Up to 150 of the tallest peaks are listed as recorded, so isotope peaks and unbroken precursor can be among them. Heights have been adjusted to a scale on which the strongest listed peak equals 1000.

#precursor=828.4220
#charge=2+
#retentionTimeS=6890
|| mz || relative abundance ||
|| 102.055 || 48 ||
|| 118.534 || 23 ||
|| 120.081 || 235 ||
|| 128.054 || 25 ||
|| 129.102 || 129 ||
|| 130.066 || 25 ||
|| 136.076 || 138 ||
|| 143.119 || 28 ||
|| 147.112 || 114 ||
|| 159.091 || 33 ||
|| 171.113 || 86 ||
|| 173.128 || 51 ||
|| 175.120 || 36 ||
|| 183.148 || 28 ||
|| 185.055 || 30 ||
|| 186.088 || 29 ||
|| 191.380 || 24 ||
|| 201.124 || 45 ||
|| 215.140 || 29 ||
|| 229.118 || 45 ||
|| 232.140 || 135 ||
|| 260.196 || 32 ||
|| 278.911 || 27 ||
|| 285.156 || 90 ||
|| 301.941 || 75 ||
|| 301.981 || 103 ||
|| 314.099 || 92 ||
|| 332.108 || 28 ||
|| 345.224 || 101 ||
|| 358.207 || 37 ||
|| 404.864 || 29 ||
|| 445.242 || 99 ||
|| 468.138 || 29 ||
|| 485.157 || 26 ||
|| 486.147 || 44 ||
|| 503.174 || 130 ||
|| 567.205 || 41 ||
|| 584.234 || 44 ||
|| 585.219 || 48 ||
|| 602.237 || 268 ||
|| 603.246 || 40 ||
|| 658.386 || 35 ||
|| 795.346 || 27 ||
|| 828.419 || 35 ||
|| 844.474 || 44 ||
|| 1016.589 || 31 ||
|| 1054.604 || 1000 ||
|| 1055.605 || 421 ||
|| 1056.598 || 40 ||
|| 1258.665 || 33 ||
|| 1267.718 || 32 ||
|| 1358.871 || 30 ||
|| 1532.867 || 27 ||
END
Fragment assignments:
175.120 → y1
232.140 → y2
345.224 → y3
658.386 → y6
844.474 → y7
1054.604 → y9
1267.718 → y11
332.108 → b3
503.174 → b5
602.237 → b6
185.055 → b2-H2O
314.099 → b3-H2O
485.157 → b5-H2O
486.147 → b5-NH3
584.234 → b6-H2O
585.219 → b6-NH3
795.346 → b8-NH3
828.419 → prec++
143.119 → int(IG-CO)
171.113 → int(IG)
102.055 → imm E
159.091 → imm W
1055.605 → y9 13C
Putative IDs:
- DSEGNVPLWEAIIGR (confidence 99%)
PTMs: none
Elemental formula: C73H114N20O24
Precursor error: -1.2 ppm
Order not shown by the fragments: D1-E3, P7-L8, E10-I12

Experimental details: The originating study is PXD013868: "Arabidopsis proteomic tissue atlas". Organism: Arabidopsis thaliana. Recorded for this sample: strain: Columbia-0; genotype: wild type. Digestion enzyme: trypsin. Precursors were fragmented using HCD; instrument: Q Exactive HF.